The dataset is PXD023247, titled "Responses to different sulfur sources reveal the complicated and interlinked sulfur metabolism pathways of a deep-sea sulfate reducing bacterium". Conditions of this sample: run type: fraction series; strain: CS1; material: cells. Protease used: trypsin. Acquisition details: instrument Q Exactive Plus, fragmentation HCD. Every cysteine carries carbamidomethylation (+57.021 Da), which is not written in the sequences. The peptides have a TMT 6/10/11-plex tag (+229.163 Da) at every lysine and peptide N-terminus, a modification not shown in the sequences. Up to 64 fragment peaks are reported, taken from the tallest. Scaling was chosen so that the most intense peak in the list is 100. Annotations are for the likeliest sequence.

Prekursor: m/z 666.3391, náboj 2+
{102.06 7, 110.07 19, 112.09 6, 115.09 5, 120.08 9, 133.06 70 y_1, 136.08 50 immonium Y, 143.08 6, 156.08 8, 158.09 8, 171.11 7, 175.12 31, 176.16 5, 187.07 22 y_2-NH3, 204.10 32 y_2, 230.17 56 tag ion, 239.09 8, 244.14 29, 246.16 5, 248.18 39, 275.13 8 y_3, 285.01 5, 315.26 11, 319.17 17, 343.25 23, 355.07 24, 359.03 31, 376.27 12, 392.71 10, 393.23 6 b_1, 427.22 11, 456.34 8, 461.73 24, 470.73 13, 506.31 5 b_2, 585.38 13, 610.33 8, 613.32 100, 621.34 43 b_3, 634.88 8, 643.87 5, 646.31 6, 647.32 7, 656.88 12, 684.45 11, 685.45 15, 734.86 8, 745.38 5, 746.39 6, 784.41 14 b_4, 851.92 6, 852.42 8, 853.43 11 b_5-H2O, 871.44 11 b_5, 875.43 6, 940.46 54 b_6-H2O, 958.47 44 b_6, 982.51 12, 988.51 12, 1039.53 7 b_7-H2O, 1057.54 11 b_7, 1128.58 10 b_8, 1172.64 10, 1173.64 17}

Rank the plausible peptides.
1) YLDYSSVAAN: very strong, 99%

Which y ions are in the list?
y1, y2 and y3.

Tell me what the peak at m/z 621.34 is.
Ion b_3 is the peak at m/z 621.34: the first 3 residues (YLD), charge 1+.

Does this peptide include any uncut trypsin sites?
Missed sites: 0.

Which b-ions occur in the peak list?
b1, b2, b3, b4, b5, b6, b7 and b8.